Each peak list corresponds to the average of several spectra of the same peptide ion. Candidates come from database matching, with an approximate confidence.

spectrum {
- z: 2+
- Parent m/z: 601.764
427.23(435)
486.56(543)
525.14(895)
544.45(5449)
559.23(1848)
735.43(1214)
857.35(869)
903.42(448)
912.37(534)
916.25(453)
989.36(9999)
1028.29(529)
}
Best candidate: NVS(ph)SGFNEIR
Estimated confidence: possible
Also possible: NVSS(ph)GFNEIR - possible
The fragments leave the site open.
Peak labels (best match):
  427.23 b5-H3PO4+
  525.14 b5+
  544.45 y9++
  735.43 y6+
  989.36 y8+
  1028.29 b9+

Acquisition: The sample was obtained from Plasmodium falciparum. For these spectra the fragmentation method was CID. The fragment scans are low resolution (about ±0.5 m/z).